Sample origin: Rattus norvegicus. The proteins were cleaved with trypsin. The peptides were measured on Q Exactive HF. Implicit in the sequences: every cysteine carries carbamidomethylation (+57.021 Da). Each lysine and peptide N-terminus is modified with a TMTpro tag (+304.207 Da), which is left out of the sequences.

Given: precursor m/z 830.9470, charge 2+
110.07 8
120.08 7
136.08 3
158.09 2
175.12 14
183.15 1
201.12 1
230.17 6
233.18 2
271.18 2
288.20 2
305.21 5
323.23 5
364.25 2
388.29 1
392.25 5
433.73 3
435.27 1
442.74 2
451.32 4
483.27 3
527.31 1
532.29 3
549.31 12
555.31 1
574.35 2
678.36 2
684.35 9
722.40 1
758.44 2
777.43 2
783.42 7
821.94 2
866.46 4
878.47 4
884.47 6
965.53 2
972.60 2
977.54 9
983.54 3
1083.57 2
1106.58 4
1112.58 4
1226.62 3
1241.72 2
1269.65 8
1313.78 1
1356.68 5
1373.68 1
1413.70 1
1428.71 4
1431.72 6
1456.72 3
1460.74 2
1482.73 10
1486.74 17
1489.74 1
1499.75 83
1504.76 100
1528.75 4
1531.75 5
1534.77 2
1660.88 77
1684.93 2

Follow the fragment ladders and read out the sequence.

The precursor ion at m/z 830.9470 carries charge 2+, so its neutral mass is 1659.879 Da.

y series, C-terminal end first, starting from the mass of water plus a proton (19.018):
y1 175.12: +156.10 = R
y2 288.20: +113.08 = L/I
y3 435.27: +147.07 = F
y4 549.31: +114.04 = N
y5 678.36: +129.05 = E
y6 777.43: +99.07 = V
y7 878.47: +101.04 = T
y8 977.54: +99.07 = V
y9 1106.58: +129.04 = E
y10 1269.65: +163.07 = Y
Step from the last y ion to MH+: 391.24 = S with the terminal +304.21

In the b series, reading runs from the N-terminus and begins at a proton (1.007):
b1 392.25: +391.24 = S with the terminal +304.21
b2 555.31: +163.06 = Y
b3 684.35: +129.04 = E
b4 783.42: +99.07 = V
b5 884.47: +101.05 = T
b6 983.54: +99.07 = V
b7 1112.58: +129.04 = E
b8 1226.62: +114.04 = N
From the final b ion to the full peptide (MH+, water subtracted): 416.26 = an open gap

Matched peptide: SYEVTVENFLR. Calculated mass: 1659.879 Da. Note that the steps do not separate L from I.

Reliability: firm
Assigned peaks:
  175.12 y1
  288.20 y2
  435.27 y3
  549.31 y4
  678.36 y5
  777.43 y6
  878.47 y7
  977.54 y8
  1106.58 y9
  1269.65 y10
  392.25 b1
  555.31 b2
  684.35 b3
  783.42 b4
  884.47 b5
  983.54 b6
  1112.58 b7
  1226.62 b8
  158.09 y1-NH3
  271.18 y2-NH3
  532.29 y4-NH3
  866.46 b5-H2O
  965.53 b6-H2O
  1356.68 b9-NH3
  364.25 a1
  527.31 a2
  821.94 parent-H2O++
  1660.88 parent
  120.08 Imm-F
  136.08 Imm-Y
  305.21 whole tag